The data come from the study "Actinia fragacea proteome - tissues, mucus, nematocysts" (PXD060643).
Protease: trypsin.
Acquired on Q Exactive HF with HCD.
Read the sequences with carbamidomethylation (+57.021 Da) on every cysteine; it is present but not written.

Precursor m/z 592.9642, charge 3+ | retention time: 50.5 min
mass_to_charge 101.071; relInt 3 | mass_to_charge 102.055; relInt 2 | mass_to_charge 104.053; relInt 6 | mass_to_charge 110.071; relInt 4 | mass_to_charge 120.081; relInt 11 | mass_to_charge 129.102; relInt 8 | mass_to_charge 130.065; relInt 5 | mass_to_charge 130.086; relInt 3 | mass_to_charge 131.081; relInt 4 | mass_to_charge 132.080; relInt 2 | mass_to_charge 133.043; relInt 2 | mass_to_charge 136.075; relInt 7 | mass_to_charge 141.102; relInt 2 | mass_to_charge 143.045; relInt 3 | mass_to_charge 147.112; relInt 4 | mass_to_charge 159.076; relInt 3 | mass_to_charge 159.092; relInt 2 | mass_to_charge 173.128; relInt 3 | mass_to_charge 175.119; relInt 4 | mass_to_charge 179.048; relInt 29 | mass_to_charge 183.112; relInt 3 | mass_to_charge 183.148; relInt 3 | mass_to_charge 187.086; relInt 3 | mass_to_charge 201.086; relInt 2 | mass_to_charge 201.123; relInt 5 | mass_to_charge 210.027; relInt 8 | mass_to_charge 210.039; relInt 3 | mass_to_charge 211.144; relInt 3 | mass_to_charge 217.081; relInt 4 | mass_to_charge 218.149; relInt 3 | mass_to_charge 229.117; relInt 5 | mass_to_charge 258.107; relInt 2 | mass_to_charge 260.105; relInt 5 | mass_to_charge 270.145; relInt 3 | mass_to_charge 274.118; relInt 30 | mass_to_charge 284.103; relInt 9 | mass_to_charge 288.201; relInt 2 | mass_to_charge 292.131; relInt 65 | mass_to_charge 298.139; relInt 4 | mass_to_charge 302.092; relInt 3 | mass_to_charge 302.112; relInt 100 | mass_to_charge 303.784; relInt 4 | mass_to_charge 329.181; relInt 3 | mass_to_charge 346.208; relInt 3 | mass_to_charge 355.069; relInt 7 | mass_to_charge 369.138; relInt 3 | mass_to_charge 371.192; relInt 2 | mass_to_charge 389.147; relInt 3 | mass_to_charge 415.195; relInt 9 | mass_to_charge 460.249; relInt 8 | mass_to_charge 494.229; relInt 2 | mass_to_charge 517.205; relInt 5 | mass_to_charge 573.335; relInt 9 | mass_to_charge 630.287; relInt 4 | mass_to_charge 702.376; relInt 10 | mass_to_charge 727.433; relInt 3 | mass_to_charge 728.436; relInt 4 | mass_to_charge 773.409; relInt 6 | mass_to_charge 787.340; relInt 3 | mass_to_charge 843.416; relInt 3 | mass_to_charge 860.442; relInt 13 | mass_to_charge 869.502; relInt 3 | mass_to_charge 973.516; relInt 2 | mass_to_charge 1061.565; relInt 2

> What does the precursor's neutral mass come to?
Mass (neutral) 1775.871 Da, computed as (m/z − 1.00728) × 3.

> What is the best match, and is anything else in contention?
{"MQEQLSSLSAELNQAK": 0.99}

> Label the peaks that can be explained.
101.071,immonium Q
102.055,immonium E
104.053,immonium M
129.102,y1-H2O
130.086,y1-NH3
147.112,y1
201.123,y2-NH3
218.149,y2
260.105,b2
329.181,y3-NH3
346.208,y3
371.192,internal EQL
389.147,b3
460.249,y4
517.205,b4
573.335,y5
630.287,b5
702.376,y6
773.409,y7
843.416,y8-NH3
860.442,y8

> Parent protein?
Radixin-like (LOC116303169, A0A6P8INA7, Actinia tenebrosa), residues 502 to 517; number of other genes with the same peptide: 1.